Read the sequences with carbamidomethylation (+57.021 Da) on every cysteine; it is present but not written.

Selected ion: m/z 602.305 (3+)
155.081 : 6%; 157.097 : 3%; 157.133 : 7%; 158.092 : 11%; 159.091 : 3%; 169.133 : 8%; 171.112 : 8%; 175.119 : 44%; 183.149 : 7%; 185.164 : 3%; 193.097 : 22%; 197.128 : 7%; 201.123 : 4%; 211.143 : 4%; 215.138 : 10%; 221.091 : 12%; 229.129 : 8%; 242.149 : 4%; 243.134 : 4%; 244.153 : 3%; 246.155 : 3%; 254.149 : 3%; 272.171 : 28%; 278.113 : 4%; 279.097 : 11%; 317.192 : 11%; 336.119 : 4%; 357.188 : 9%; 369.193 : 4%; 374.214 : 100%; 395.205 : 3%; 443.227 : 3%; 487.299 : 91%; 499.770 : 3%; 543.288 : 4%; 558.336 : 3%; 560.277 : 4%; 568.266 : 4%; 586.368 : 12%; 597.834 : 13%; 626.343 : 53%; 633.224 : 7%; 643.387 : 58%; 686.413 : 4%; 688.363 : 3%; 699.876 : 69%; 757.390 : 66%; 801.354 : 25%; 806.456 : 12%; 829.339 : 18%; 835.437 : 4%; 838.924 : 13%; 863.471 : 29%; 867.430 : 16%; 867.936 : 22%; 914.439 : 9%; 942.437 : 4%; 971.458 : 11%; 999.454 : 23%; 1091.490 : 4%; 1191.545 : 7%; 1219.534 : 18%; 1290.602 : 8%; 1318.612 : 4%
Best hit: none found
Observed mass: 1803.893 Da

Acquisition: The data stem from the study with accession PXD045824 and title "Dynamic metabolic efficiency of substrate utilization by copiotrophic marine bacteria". Species in the dataset: Alteromonas macleodii and Ruegeria pomeroyi DSS-3. Conditions of this sample: strain: DSS-3; material: cells; medium: acetate. Digestion: trypsin. Acquisition instrument: Orbitrap Fusion.